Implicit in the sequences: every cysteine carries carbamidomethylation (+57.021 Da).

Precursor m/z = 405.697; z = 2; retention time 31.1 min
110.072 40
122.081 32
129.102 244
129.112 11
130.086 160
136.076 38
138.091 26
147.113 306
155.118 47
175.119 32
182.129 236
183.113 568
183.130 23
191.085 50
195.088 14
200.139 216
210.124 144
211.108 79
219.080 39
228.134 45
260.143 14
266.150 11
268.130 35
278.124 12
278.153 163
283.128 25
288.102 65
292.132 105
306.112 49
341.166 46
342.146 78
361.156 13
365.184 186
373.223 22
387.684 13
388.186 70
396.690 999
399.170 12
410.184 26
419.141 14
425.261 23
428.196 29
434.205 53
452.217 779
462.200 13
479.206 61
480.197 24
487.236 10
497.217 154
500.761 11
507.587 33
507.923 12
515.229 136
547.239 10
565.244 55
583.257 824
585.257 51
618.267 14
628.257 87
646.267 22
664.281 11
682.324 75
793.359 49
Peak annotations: y1 +K = 147.113 | y2 +M = 278.153 | y3 +S = 365.184 | y4 +S = 452.217 | y5 +M = 583.257 | y5^2 = 292.132 | y6 +V = 682.324 | b2 +QV = 228.134 | b6 = 664.281 | y1-18 = 129.102 | y1-17 = 130.086 | y2-18 = 260.143 | y4-18 = 434.205 | y5-18 = 565.244 | y5-18^2 = 283.128 | b2-18 = 210.124 | b2-17 = 211.108 | b3-18 = 341.166 | b3-17 = 342.146 | b4-18 = 428.196 | b5-18 = 515.229 | b6-18 = 646.267 | a2 = 200.139 | p-18^2 = 396.690 | int MS-28 = 191.085 | int MS = 219.080 | int MSS-18 = 288.102 | int MSS = 306.112
Peptide matches:
1. QVMSSMK (high)
Modified residues: none
Calculated monoisotopic mass: 809.3775 Da
Bond coverage: 6 of 6
Source protein: RUN and FYVE domain-containing protein 1 (RUFY1, Q96T51)
Protein positions: 493-499
Measured neutral mass: 809.379 Da

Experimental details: The sample comes from Homo sapiens. Fragmented using HCD.